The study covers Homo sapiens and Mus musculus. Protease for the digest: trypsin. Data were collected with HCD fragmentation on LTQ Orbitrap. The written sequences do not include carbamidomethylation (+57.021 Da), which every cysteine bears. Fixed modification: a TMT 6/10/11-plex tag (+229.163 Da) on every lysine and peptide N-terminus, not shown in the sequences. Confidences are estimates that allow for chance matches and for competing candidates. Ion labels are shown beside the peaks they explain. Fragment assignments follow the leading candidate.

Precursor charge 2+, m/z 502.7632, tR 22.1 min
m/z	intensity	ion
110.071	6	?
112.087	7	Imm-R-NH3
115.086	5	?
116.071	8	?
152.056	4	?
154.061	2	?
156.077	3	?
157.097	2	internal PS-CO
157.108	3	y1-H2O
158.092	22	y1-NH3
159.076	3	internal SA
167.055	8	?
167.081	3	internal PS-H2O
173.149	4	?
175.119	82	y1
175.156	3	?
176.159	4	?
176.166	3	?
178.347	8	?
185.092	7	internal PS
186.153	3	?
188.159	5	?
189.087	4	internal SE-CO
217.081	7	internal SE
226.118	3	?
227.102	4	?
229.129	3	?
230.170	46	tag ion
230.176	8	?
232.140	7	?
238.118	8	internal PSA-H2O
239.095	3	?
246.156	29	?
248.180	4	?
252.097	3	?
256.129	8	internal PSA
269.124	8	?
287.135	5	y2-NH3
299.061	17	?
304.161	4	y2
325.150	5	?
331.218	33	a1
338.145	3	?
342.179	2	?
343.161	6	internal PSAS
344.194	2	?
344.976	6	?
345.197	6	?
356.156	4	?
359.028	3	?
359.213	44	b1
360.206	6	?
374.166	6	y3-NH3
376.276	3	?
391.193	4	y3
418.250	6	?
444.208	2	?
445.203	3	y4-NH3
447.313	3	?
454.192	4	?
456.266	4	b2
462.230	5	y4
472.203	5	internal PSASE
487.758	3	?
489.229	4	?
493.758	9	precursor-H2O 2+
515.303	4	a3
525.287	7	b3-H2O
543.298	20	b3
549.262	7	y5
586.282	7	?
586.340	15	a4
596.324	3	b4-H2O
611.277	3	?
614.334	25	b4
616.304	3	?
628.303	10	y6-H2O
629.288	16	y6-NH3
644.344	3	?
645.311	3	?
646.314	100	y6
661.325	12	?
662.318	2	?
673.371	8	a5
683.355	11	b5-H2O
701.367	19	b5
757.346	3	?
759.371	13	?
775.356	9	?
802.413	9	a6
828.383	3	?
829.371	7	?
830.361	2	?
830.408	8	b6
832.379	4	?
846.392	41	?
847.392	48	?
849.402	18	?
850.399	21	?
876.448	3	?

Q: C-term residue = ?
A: R, that is, arginine.

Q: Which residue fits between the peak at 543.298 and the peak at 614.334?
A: The spacing of 71.036 matches alanine (A), whose residue mass is 71.037.

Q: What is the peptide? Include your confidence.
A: EPSASER
Estimated confidence: 99%
Other possibilities: none

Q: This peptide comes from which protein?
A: Vinexin (Sorbs3, Q9R1Z8, Mus musculus), residues 428 to 434.

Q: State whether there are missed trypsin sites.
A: No.

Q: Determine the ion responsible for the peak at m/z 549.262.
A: The signal at m/z 549.262 corresponds to y5, namely the last 5 residues (SASER), charge 1+.